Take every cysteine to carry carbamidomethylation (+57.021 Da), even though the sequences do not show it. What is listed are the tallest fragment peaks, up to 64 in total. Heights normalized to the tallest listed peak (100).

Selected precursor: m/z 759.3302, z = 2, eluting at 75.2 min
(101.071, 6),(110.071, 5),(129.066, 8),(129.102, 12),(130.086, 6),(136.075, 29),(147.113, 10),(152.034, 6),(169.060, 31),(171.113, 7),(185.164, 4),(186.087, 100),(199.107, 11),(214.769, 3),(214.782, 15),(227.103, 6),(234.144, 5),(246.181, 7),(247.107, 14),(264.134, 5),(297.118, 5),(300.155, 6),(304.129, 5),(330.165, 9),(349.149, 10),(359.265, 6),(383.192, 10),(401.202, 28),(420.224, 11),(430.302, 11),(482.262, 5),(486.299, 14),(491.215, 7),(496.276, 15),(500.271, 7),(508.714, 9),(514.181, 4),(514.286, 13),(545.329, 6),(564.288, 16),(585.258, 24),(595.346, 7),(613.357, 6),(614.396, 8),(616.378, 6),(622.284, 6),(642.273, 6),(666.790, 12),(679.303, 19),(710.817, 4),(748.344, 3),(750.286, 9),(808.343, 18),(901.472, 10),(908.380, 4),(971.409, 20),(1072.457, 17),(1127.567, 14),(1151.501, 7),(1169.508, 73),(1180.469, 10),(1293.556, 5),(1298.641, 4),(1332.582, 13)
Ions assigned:
147.11 y1 +K
234.14 y2 +S
420.22 y3 +W
622.28 y5 +SD
679.30 y6 +G
808.34 y7 +E
971.41 y8 +Y
1072.46 y9 +T
1169.51 y10 +P
585.26 y10^2
1332.58 y11 +Y
666.79 y11^2
186.09 b2 +GQ
349.15 b3 +Y
129.10 y1-H2O
130.09 y1-NH3
1151.50 y10-H2O
169.06 b2-NH3
171.11 internal-PT-CO
199.11 internal-PT
491.22 internal-PTYE
101.07 imm. Q
136.08 imm. Y
Leading candidate: GQYPTYEGSDWSK (confidence 99%)
PTMs: none
Chemical formula: C68H92N16O24
Calculated mass: 1516.6470 Da
Precursor error: -0.8 ppm
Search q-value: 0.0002

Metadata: Proteolysis was carried out with trypsin.